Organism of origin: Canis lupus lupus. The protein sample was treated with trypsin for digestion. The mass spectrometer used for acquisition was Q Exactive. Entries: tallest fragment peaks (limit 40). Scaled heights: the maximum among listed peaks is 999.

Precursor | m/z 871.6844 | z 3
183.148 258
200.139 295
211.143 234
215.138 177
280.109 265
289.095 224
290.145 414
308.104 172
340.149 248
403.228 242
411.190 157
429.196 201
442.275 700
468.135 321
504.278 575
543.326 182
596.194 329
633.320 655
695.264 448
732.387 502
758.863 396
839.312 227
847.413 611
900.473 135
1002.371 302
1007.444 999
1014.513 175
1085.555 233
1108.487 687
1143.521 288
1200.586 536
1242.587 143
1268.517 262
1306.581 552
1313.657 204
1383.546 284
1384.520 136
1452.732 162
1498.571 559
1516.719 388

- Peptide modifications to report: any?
  Affirmative: carbamidomethylation on C1, carbamidomethylation on C3, carbamidomethylation on C12 and carbamidomethylation on C14.

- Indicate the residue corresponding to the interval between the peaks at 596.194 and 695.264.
  That is a gap of 99.070, so it matches valine (V) (residue mass 99.068).

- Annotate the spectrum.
    290.145 y2
  403.228 y3
  504.278 y4
  633.320 y5
  732.387 y6
  847.413 y7
  1007.444 y8
  1108.487 y9
  1268.517 y10
  1383.546 y11
  1498.571 y12
  308.104 b2
  468.135 b3
  596.194 b4
  695.264 b5
  839.312 b7
  1002.371 b8
  280.109 a2
  215.138 internal TI
  289.095 internal C[Carbamidomethyl]Q

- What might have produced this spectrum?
    C[Carbamidomethyl]FC[Carbamidomethyl]QVSGYLDDC[Carbamidomethyl]TC[Carbamidomethyl]DVETIDR - 99%